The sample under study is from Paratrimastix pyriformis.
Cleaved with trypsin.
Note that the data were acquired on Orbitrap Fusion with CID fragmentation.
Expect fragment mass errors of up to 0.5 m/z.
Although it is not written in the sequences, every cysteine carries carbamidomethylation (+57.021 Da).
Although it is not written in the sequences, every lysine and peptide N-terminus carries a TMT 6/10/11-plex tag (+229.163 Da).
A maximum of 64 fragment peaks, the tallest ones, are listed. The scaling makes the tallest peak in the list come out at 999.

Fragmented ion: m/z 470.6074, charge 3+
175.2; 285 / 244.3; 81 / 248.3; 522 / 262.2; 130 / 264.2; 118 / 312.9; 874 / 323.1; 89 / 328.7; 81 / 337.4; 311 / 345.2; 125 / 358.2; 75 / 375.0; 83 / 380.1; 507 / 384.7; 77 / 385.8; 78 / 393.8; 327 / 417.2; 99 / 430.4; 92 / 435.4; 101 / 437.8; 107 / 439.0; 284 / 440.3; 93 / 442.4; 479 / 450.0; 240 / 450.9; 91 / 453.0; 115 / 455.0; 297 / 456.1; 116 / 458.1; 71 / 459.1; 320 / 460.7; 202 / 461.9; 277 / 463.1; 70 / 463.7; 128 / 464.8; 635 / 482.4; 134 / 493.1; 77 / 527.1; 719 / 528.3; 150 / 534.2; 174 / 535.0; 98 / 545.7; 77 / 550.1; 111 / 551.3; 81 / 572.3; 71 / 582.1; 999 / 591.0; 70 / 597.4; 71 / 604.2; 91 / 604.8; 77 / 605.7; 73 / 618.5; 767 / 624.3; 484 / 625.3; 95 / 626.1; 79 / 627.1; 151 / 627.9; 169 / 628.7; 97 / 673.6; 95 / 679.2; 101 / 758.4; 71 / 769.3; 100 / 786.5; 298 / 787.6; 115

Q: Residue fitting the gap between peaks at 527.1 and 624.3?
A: The residue mass of proline (P) is 97.1, which matches the gap of 97.2.

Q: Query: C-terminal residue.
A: R (arginine).

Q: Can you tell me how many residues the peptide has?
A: Length: 11 residues.

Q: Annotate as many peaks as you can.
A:
- y6 2+, 312.9
- b10 2+, 618.5
- y5, 527.1
- p-H2O 3+, 464.8
- y6, 624.3
- b6 2+, 442.4
- b5 2+, 393.8
- b4 2+, 337.4
- b5, 786.5
- y1, 175.2
- b8 2+, 534.2
- y5 isotope, 528.3
- y5 2+, 264.2
- b5 isotope, 787.6
- y6 isotope, 625.3
- y4, 430.4
- b5-H2O 2+, 384.7
- a1, 358.2

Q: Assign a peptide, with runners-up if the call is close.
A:
#1 REASIPPSPAR | very strong

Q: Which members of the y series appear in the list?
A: y1, y4, y5 and y6.

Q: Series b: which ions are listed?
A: b4, b5, b6, b8 and b10.